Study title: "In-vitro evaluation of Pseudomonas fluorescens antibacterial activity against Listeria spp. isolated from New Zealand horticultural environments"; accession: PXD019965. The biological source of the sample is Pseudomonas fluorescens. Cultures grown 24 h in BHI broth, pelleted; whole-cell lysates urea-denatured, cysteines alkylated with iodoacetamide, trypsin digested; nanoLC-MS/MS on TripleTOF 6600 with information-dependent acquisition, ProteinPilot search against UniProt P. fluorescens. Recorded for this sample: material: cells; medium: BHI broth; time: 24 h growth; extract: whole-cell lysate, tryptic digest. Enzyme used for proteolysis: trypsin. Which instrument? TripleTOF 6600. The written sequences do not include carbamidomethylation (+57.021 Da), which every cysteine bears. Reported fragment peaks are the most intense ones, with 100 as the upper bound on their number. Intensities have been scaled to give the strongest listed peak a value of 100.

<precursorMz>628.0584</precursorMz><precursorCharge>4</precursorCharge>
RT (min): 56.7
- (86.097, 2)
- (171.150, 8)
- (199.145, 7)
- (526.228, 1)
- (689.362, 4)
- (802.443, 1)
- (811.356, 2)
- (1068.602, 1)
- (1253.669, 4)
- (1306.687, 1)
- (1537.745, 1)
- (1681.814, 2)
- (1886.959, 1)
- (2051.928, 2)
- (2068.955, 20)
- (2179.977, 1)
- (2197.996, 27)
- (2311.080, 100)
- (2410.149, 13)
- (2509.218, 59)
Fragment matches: y14 (1681.814); y18 (2068.955); y19 +E (2197.996); y20 +L (2311.080); y21 +V (2410.149); b2 +VV (199.145); y18-NH3 (2051.928); y19-H2O (2179.977); a2 (171.150); precursor (2509.218); immonium L/I (86.097)
Top hit: VVLEGNTDERGTREYNMALGER
Probability: 60%
Competing matches: other (confidence 40%)
Neutral mass: 2508.204 Da